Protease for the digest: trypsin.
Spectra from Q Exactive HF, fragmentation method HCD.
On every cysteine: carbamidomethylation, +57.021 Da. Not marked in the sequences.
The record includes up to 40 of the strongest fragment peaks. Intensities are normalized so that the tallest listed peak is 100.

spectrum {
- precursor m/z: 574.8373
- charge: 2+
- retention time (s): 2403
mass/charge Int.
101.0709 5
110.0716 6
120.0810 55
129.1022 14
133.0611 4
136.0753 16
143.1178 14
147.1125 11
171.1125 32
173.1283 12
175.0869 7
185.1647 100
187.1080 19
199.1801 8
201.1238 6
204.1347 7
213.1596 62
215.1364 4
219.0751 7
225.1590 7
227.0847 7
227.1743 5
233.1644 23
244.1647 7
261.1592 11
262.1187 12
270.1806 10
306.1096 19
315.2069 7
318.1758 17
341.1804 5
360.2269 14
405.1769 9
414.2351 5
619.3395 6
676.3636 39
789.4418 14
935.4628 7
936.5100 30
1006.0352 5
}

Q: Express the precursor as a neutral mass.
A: 1147.660 Da, i.e. (m/z − 1.00728) × 2.

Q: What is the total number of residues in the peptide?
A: It contains 11 residues.

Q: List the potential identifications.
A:
- VIFLGSTINGK: 0.99

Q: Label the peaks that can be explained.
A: {"immonium F": 120.0810, "y1-H2O": 129.1022, "internal LG-CO": 143.1178, "y1": 147.1125, "internal LG": 171.1125, "a2": 185.1647, "y2-NH3": 187.1080, "y2": 204.1347, "b2": 213.1596, "internal TI": 215.1364, "internal IF-CO": 233.1644, "internal IF": 261.1592, "y3": 318.1758, "b3": 360.2269, "y4-NH3": 414.2351, "y6": 619.3395, "y7": 676.3636, "y8": 789.4418, "y9": 936.5100}

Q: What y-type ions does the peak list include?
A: y1, y2, y3, y6, y7, y8 and y9.

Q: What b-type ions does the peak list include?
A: b2 and b3.

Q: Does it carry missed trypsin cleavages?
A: No, none.

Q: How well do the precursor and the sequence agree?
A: -0.1 ppm, based on a calculated m/z of 574.8373.